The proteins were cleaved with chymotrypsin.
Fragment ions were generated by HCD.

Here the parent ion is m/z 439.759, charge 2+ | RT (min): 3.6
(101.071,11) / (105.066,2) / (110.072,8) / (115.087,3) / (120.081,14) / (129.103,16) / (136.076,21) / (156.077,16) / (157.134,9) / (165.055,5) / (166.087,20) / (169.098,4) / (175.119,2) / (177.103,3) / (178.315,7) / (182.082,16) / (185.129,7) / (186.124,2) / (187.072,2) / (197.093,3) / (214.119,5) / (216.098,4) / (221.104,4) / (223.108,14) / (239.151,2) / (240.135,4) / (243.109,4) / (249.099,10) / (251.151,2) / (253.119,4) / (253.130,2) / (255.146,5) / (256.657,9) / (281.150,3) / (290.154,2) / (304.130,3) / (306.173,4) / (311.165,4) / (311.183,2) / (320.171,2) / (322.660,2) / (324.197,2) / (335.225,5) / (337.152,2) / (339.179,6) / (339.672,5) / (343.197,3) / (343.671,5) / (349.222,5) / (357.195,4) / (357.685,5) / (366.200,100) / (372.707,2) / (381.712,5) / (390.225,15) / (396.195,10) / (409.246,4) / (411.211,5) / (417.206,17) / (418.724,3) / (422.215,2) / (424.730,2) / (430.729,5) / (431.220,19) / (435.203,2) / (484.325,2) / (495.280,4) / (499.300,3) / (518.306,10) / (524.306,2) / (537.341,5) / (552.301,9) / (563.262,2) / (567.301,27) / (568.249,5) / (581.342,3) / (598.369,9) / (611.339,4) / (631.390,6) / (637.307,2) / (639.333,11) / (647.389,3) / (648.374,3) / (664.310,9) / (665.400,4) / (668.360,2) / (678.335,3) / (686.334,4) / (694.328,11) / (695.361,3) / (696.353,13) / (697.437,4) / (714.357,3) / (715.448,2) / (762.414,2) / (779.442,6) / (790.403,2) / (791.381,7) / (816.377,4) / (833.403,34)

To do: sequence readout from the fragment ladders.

A neutral mass of 877.503 Da follows from the precursor at m/z 439.759 with charge 2+.

Here is the y series, read from the C-terminus and starting from water plus a proton (19.018):
y1 182.082: +163.064 = Y
y2 281.150: +99.068 = V
y3 409.246: +128.096 = K
y4 537.341: +128.095 = K
y5 665.400: +128.059 = Q
y6 779.442: +114.042 = N
Whole peptide (MH+) minus the last y ion: 99.07 = V

Reading from the N-terminal end, the b series starts at a proton (1.007):
b2 214.119: +213.112 = a gap, perhaps G + R, or N + V
b(n) 598.369: +384.250 = residues left unassigned
b(n) 697.437: +99.068 = V
Last b ion to whole peptide (MH+, less water): 163.06 = Y

The matching peptide is VNQKKVY; 877.502 Da is its calculated mass.

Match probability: 0.99
Ion assignments: 136.076 imm. Y | 182.082 y1 | 390.225 y6(2+) | 101.071 imm. Q | 598.369 b5 | 779.442 y6 | 537.341 y4 | 381.712 y6-NH3(2+) | 349.222 b6(2+) | 214.119 b2 | 697.437 b6 | 409.246 y3 | 665.400 y5 | 581.342 b5-NH3 | 648.374 y5-NH3 | 281.150 y2 | 197.093 b2-NH3 | 186.124 a2 | 762.414 y6-NH3